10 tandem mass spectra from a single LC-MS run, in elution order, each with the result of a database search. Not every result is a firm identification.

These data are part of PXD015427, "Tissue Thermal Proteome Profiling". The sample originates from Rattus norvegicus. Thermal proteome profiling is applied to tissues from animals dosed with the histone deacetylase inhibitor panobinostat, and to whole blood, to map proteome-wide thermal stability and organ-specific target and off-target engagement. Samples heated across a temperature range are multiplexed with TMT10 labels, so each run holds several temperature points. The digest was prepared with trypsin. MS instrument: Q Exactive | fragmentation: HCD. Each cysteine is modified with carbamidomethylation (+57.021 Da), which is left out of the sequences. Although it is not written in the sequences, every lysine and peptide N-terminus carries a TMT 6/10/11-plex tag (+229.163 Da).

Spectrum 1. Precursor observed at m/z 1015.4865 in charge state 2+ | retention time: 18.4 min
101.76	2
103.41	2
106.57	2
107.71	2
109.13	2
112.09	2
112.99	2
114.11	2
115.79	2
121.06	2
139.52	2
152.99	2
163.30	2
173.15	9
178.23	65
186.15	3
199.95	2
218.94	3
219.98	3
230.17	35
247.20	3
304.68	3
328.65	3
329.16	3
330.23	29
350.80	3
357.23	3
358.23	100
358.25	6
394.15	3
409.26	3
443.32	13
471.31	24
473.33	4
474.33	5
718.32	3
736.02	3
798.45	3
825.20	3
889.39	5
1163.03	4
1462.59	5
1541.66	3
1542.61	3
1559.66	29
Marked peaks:
y10	718.32
y13	889.39
y22	1462.59
y23	1559.66
b1	358.23
b2	471.31
y4-NH3	329.16
y23-H2O	1541.66
y23-NH3	1542.61
a1	330.23
a2	443.32
R-NH3 immonium	112.09
tag ion	230.17
Likeliest peptide: QIPGGGSGGGGSGGGGGGGGSGGGR
Confidence: 60%
Other contenders: other (40%)

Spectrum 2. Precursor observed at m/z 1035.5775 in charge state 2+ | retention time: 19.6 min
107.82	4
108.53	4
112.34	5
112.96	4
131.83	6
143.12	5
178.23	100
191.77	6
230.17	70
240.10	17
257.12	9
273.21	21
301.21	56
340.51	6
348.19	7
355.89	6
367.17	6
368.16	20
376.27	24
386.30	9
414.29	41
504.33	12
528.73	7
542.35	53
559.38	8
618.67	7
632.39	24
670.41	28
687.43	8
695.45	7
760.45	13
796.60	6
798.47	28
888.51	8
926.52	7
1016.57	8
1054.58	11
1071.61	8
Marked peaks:
y1	376.27
y2	504.33
y3	632.39
y4	760.45
y5	888.51
y6	1016.57
b1	301.21
b2	414.29
b3	542.35
b4	670.41
b5	798.47
b6	926.52
b7	1054.58
a1	273.21
a2	386.30
QQ internal	257.12
tag ion	230.17
Likeliest peptide: ALQQQQQQQQQQK
Confidence: 99%

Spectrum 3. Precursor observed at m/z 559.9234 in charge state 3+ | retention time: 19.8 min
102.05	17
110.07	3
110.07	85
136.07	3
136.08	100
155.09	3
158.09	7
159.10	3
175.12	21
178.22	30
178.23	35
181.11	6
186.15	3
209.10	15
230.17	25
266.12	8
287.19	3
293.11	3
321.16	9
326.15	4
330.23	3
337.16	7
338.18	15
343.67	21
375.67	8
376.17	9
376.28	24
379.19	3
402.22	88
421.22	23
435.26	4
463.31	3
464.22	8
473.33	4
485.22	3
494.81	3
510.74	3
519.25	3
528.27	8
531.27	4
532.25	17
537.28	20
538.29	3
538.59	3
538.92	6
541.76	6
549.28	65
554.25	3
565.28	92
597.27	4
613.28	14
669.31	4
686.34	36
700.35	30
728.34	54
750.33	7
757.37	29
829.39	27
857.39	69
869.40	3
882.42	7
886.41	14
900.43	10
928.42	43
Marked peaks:
y1	175.12
y2	338.18
y3	485.22
y4	613.28
y5	750.33
y5 2+	375.67
b1	287.19
b2	402.22
b3	565.28
b4	728.34
b5	857.39
b6	928.42
b8 2+	597.27
y1-NH3	158.09
y2-NH3	321.16
y3-CH4SO	421.22
y4-CH4SO	549.28
y5-CH4SO	686.34
y5-CH4SO 2+	343.67
y6-CH4SO	757.37
y7-CH4SO	886.41
a3	537.28
a4	700.35
a5	829.39
a6	900.43
parent-CH4SO 3+	538.59
parent-NH3 3+	554.25
AH-CO internal	181.11
AH internal	209.10
HQ internal	266.12
YE internal	293.11
AHQ internal	337.16
E immonium	102.05
H immonium	110.07
Y immonium	136.08
tag ion	230.17
Likeliest peptide: GDYYEAHQM[Oxidation]YR
Confidence: 99%

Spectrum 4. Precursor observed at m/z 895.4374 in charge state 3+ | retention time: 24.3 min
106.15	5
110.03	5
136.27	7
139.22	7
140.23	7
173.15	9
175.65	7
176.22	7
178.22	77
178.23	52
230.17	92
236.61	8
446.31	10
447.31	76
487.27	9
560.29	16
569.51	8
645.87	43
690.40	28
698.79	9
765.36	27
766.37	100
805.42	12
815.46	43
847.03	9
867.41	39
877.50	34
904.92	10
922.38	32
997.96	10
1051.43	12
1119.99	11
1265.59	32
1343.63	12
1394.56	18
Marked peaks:
y2	447.31
y5	690.40
y6	805.42
y9 2+	645.87
b4	560.29
b7	922.38
b8	1051.43
b11	1394.56
b13 2+	904.92
b15 2+	997.96
tag ion	230.17
Likeliest peptide: GTGDCSDEEVDGKADGADAK
Confidence: 90%

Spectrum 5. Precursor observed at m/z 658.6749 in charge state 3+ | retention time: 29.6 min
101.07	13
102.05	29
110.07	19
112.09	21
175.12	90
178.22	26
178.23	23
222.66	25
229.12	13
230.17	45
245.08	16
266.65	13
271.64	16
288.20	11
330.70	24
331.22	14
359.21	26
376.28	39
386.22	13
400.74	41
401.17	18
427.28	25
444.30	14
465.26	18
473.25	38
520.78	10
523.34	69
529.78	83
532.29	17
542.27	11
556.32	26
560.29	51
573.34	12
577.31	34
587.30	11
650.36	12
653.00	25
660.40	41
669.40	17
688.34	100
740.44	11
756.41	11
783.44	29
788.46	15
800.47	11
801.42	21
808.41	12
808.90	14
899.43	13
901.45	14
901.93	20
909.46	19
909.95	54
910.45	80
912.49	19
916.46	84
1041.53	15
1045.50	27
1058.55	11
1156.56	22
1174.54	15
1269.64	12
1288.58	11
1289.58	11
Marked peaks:
y1	175.12
y2	331.22
y3	444.30
y3 2+	222.66
y4	573.34
y6	800.47
y6 2+	400.74
y7 2+	465.26
y8	1058.55
y8 2+	529.78
y9 2+	587.30
y13 2+	808.41
b1	359.21
b2	473.25
b3	560.29
b4	688.34
b5	801.42
b6	916.46
b7	1045.50
b8	1174.54
b9	1288.58
y3-NH3	427.28
y4-NH3	556.32
y5-NH3	669.40
y6-NH3	783.44
y7-NH3	912.49
y8-NH3	1041.53
y8-H2O 2+	520.78
y9-NH3	1156.56
y10-NH3	1269.64
b3-H2O	542.27
b6-NH3	899.43
a3	532.29
parent-NH3 3+	653.00
LD internal	229.12
DE internal	245.08
Q immonium	101.07
E immonium	102.05
R-NH3 immonium	112.09
tag ion	230.17
y13 2+ isotope	808.90
b9 isotope	1289.58
Likeliest peptide: ENSQLDEENLELRR
Confidence: 99%

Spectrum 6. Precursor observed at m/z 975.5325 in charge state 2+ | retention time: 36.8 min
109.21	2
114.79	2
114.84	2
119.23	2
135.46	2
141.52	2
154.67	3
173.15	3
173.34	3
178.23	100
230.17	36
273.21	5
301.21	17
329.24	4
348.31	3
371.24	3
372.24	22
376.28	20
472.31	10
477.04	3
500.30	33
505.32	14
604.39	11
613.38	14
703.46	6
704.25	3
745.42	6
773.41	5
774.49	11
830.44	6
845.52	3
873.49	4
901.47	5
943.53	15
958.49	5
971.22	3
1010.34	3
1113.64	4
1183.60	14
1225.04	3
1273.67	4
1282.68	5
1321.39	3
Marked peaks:
y1	376.28
y2	505.32
y3	604.39
y4	703.46
y5	774.49
y6	845.52
b1	301.21
b2	372.24
b3	500.30
b4	613.38
b5	773.41
b6	830.44
b7	901.47
b8	958.49
y10-CH4SO	1113.64
y11-CH4SO	1273.67
b11-CH4SO	1183.60
b12-CH4SO	1282.68
a1	273.21
a3	472.31
a5	745.42
a7	873.49
parent-CH4SO 2+	943.53
tag ion	230.17
Likeliest peptide: AAQLCGAGM[Oxidation]AAVVEK
Confidence: 99%

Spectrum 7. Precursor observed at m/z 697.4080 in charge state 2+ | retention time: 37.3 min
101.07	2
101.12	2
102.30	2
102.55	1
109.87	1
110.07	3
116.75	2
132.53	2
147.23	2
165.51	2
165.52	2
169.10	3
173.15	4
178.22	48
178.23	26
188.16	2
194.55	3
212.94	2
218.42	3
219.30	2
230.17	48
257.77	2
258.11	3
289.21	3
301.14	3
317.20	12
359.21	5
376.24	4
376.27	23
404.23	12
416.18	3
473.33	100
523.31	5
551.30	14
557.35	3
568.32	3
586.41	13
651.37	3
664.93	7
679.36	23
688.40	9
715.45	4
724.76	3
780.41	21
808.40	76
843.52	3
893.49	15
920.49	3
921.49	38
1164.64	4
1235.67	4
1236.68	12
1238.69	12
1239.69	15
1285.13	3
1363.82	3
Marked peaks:
y1	376.27
y2	473.33
y3	586.41
y4	715.45
y5	843.52
b1	317.20
b2	404.23
b3	551.30
b4	679.36
b5	808.40
b6	921.49
a1	289.21
a2	376.24
a3	523.31
a4	651.37
a5	780.41
a6	893.49
parent-H2O 2+	688.40
QE internal	258.11
Q immonium	101.07
tag ion	230.17
Likeliest peptide: SSFQEIPK
Confidence: 99%

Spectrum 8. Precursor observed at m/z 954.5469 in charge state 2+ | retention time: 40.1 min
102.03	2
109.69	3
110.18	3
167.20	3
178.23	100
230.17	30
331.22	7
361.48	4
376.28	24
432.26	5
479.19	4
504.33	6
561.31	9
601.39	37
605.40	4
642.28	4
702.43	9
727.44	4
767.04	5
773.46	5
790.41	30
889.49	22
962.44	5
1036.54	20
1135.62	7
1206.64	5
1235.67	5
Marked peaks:
y1	376.28
y2	504.33
y3	601.39
y4	702.43
y5	773.46
b1	331.22
b2	432.26
b3	561.31
b5	790.41
b6	889.49
b7	1036.54
b8	1135.62
b9	1206.64
tag ion	230.17
Likeliest peptide: TTETQVFVATPQK
Confidence: 99%

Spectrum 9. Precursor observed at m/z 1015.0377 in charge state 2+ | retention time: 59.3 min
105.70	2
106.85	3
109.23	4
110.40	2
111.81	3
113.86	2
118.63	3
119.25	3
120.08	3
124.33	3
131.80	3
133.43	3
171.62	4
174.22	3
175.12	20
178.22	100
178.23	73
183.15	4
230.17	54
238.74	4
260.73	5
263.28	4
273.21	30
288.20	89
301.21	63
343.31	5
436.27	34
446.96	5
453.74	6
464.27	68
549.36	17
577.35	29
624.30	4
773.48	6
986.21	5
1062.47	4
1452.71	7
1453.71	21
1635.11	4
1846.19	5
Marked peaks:
y1	175.12
y2	288.20
y13	1452.71
b1	301.21
b2	464.27
b3	577.35
b5	773.48
a1	273.21
a2	436.27
a3	549.36
F immonium	120.08
tag ion	230.17
Likeliest peptide: AYLPVNESFGFTADLR
Confidence: 60%
Other contenders: other (40%)

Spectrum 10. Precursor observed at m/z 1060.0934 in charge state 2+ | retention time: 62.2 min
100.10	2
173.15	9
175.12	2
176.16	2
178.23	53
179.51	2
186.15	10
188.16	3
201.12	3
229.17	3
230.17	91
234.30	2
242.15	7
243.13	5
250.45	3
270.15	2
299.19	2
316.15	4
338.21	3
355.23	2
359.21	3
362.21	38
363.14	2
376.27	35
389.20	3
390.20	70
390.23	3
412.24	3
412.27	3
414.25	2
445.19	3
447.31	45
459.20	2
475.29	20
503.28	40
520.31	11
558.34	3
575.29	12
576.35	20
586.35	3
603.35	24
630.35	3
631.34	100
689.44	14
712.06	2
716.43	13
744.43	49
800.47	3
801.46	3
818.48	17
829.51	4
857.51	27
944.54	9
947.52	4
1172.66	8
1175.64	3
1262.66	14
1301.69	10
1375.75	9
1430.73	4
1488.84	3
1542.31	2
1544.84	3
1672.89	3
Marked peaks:
y1	376.27
y2	447.31
y3	576.35
y4	689.44
y5	818.48
y6	947.52
y8	1175.64
y9	1262.66
y10	1375.75
y11	1488.84
b1	390.20
b2	503.28
b3	631.34
b4	744.43
b5	857.51
b6	944.54
b8	1172.66
b9	1301.69
b10	1430.73
y3-H2O	558.34
y5-H2O	800.47
y5-NH3	801.46
a1	362.21
a2	475.29
a3	603.35
a4	716.43
a5	829.51
LS internal	201.12
LQ internal	242.15
LE internal	243.13
LSD internal	316.15
LQL internal	355.23
SDLE internal	445.19
tag ion	230.17
Likeliest peptide: CLQLLSDLEELEAK
Confidence: 99%